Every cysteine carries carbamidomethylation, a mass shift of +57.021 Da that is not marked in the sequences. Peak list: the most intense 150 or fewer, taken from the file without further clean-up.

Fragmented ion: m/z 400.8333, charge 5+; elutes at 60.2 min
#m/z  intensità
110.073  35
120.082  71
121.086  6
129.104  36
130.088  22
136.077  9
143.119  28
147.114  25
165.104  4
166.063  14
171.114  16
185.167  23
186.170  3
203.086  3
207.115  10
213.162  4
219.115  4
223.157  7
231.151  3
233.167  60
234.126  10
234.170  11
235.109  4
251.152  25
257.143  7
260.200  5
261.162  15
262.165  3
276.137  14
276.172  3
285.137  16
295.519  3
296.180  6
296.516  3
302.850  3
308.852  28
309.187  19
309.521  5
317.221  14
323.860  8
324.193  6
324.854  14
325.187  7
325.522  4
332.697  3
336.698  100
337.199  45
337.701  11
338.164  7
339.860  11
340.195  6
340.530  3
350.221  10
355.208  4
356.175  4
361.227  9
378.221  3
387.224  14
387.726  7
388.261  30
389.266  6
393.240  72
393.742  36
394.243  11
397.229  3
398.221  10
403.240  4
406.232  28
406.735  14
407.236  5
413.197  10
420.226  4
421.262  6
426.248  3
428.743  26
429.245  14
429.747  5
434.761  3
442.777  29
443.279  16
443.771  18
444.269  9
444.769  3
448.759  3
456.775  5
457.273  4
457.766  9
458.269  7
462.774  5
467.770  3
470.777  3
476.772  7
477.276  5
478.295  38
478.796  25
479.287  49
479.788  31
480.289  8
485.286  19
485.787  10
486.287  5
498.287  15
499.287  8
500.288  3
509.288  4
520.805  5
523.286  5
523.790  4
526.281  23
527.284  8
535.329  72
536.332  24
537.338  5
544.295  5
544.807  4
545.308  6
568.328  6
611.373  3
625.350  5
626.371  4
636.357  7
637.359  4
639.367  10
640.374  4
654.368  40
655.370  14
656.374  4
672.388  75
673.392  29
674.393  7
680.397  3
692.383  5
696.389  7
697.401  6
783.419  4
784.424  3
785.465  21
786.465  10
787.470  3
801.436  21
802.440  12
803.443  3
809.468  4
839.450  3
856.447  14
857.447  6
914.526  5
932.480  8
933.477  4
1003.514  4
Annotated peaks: 147.114 y1 +K, 260.200 y2 +L, 317.221 y3 +G, 388.261 y4 +A, 535.329 y5 +F, 672.388 y6 +H, 336.698 y6^2, 393.240 y7^2 +I, 442.777 y8^2 +V, 295.519 y8^3, 478.295 y9^2 +A, 261.162 b2 +LF, 914.526 b7, 457.766 b7^2, 523.286 b8^2 +M, 129.104 y1-H2O, 130.088 y1-NH3, 448.759 b7-H2O^2, 233.167 a2, 397.229 parent-H2O^5, 143.119 int(AV-CO), 171.114 int(AV), 185.167 int(VI-CO), 203.086 int(MA), 207.115 int(SF-CO), 213.162 int(VI), 219.115 int(FA), 223.157 int(IH-CO), 235.109 int(SF), 251.152 int(IH), 257.143 int(HF-CO), 276.137 int(FAG), 276.172 int(FK), 285.137 int(HF), 350.221 int(VIH), 356.175 int(HFA), 398.221 int(IHF), 413.197 int(HFAG), 421.262 int(AVIH), 110.073 imm H, 120.082 imm F, 136.077 imm Y, 121.086 imm F iso1, 186.170 int(VI-CO) iso1, 234.170 a2 iso1, 262.165 b2 iso1, 337.199 y6^2 iso1, 337.701 y6^2 iso2, 389.266 y4 iso1, 393.742 y7^2 iso1, 394.243 y7^2 iso2, 443.279 y8^2 iso1, 458.269 b7^2 iso1, 478.796 y9^2 iso1, 523.790 b8^2 iso1, 536.332 y5 iso1, 537.338 y5 iso2, 673.392 y6 iso1, 674.393 y6 iso2
Potential peptides:
#1 LFKKYSFMAVIHFAGLK	high
Modified residues: none
Calculated monoisotopic mass: 1999.1117 Da
Mass error: +9.2 ppm
Explained intensity: 59%
Protein match: UDP-glucose 4-epimerase (GALE, Q14376)
Measured neutral mass: 1999.130 Da

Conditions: Sample from Homo sapiens. The digesting enzyme was trypsin. Fragment ions were generated by HCD.